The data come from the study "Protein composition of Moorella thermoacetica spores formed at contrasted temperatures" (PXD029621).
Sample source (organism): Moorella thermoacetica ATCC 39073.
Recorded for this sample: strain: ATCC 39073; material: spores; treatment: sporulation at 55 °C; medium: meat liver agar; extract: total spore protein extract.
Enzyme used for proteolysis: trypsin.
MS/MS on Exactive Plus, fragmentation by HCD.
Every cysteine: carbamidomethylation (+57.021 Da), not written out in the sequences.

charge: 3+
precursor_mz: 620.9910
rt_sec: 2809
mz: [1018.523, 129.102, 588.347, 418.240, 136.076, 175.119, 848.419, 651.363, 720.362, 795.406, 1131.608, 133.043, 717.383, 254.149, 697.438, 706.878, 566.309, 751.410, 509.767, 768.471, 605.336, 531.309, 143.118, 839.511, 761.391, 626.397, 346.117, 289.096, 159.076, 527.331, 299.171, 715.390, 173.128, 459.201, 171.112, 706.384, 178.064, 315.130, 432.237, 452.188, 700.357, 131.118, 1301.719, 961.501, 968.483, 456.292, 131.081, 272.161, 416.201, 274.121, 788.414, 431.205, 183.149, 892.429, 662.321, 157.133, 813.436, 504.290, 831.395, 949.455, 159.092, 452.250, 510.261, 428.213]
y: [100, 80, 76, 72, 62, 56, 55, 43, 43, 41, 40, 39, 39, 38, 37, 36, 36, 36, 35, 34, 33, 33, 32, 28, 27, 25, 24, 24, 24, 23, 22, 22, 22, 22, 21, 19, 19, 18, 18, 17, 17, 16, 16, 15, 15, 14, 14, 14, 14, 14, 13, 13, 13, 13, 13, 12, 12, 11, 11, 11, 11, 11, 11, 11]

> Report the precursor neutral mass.
Mass (neutral) 1859.951 Da, computed as (m/z − 1.00728) × 3.

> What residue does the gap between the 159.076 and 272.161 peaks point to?
Here the gap is 113.085, a match for leucine or isoleucine (L/I) with its residue mass of 113.084.

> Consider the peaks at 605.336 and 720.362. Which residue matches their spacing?
Between the peaks lies a gap of 115.026, matching aspartate (D), for which the residue mass is 115.027.

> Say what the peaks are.
mz,ion
175.119,y(1) +R
504.290,y(4) +SNK
605.336,y(5) +T
720.362,y(6) +D
848.419,y(7) +Q
961.501,y(8) +L
1018.523,y(9) +G
509.767,y(9)(2+)
1131.608,y(10) +I
566.309,y(10)(2+)
1301.719,y(12) +GL
651.363,y(12)(2+)
715.390,y(13)(2+) +Q
795.406,y(14)(2+) +C
159.076,b(2) +AS
272.161,b(3) +L
831.395,y(7)-NH3
416.201,y(7)-NH3(2+)
706.384,y(13)-H2O(2+)
706.878,y(13)-NH3(2+)
254.149,b(3)-H2O
131.081,a(2)
143.118,int GL-CO
171.112,int GL
274.121,int LC
289.096,int CQ
299.171,int QGL
346.117,int CQG
459.201,int LCQG
133.043,imm. C(cam)

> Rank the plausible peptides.
ASLCQGLIGLQDTSNKR, 99%

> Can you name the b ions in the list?
b2 and b3.